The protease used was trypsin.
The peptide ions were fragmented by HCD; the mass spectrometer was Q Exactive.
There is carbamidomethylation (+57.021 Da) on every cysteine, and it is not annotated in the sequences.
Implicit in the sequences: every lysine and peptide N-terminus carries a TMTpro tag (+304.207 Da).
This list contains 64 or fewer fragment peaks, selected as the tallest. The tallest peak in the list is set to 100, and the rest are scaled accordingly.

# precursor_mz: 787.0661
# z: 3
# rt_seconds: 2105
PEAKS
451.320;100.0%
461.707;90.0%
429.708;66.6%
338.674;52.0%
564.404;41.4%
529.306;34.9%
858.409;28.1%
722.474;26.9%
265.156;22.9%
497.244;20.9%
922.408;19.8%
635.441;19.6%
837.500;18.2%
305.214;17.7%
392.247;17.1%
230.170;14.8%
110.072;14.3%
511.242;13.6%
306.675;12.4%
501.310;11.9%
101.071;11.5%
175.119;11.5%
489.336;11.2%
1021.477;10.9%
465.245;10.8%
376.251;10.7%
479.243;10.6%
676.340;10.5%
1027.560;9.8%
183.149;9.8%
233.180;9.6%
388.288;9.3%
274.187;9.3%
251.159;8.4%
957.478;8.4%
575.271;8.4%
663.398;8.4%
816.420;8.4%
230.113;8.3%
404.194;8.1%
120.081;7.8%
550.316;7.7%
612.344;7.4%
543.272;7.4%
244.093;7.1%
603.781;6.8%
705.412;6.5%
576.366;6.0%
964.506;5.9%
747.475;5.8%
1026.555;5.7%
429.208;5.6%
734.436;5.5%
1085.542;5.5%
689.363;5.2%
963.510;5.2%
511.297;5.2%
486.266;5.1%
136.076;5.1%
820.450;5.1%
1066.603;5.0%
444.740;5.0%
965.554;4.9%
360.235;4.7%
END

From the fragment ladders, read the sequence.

Precursor m/z 787.0661, charge 3+, neutral mass 2358.176 Da.

y series | from C-terminus | start H2O + H+ (19.018):
y1 451.320: +432.302 = K(+304.21)
y2 564.404: +113.084 = L/I
y3 635.441: +71.037 = A
y4 722.474: +87.033 = S
y5 837.500: +115.026 = D
y6 965.554: +128.054 = Q
y7 1066.603: +101.049 = T
Step from the final y ion to the whole peptide (MH+): 1292.58 = a stretch that the mass alone does not identify

b ladder as read from the N-terminus, with a proton (1.007) as the base:
b1 392.247: +391.240 = S with the terminal +304.21
b2 529.306: +137.059 = H
b3 676.340: +147.034 = M(+15.99)
b5 922.408: +246.068 = tentatively D + M, order unknown
b6 1021.477: +99.069 = V

Across the two ladders, b 1021.477 to the complement of y 1066.603: 272.11 = a stretch that the mass alone does not identify

Partial sequence: SHM[+15.9949]<246.068>V<272.11>TQDSALK. Each L may be isoleucine.

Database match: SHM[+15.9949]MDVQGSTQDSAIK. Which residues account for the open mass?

246.068: MD, 246.067 by calculation
272.11: QGS, 272.112 by calculation
The peptide's calculated mass is 2358.180 Da.

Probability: 0.98
Marked peaks: 101.071 Q immonium, 110.072 H immonium, 230.113 int. TQ, 244.093 int. QD, 265.156 b2(2+), 305.214 intact tag, 338.674 b3(2+), 392.247 b1, 404.194 b4(2+), 451.320 y1, 461.707 b5(2+), 501.310 a2, 511.242 b6(2+), 511.297 b2-18, 529.306 b2, 564.404 y2, 575.271 b7(2+), 603.781 b8(2+), 612.344 b3-64, 635.441 y3, 676.340 b3, 722.474 y4, 837.500 y5, 858.409 b5-64, 922.408 b5, 957.478 b6-64, 965.554 y6, 1021.477 b6, 1066.603 y7, 1085.542 b7-64